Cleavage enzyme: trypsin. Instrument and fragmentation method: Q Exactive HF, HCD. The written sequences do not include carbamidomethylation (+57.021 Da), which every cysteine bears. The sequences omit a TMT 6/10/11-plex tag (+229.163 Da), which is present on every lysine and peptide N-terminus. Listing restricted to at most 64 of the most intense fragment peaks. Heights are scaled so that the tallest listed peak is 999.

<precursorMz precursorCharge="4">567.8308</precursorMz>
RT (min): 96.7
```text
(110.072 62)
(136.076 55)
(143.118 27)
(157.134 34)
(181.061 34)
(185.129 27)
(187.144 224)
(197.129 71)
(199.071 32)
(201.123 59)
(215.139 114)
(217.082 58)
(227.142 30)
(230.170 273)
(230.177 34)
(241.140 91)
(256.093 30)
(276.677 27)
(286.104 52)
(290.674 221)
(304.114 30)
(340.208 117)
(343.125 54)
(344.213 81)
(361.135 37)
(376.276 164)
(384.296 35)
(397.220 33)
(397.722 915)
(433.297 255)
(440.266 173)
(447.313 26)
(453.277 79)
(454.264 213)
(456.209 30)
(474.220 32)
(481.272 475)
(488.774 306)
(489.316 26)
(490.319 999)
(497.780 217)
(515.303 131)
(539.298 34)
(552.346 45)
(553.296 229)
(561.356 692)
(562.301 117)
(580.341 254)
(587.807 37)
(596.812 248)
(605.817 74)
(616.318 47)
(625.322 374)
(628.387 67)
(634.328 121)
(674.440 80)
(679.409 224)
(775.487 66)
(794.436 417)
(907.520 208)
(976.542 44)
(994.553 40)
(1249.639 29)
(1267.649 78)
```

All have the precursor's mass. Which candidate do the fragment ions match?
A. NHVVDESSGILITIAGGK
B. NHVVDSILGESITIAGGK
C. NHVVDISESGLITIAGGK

C; NHVVDISESGLITIAGGK. b and y ions that find a matching peak: 17 for A, 17 for B and 23 for C.

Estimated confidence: 99%
Ions assigned:
Imm-H: 110.072
IA-28 internal: 157.134
IA internal: 185.129
IT-28 internal: 187.144
IT-18 internal: 197.129
SE-18 internal: 199.071
IS internal: 201.123
IT internal: 215.139
SE internal: 217.082
intact tag: 230.170
b2^2+: 241.140
SES-18 internal: 286.104
b3^2+: 290.674
SES internal: 304.114
b4^2+: 340.208
b1: 344.213
SESG internal: 361.135
y1: 376.276
b5^2+: 397.722
y2: 433.297
a2: 453.277
b6^2+: 454.264
b2: 481.272
b7-18^2+: 488.774
y3: 490.319
b7^2+: 497.780
a3: 552.346
b8-18^2+: 553.296
y4: 561.356
b8^2+: 562.301
b3: 580.341
b9-18^2+: 596.812
b9^2+: 605.817
b10-18^2+: 625.322
b10^2+: 634.328
y5: 674.440
b4: 679.409
y6: 775.487
b5: 794.436
b6: 907.520
b7-18: 976.542
b7: 994.553
b10-18: 1249.639
b10: 1267.649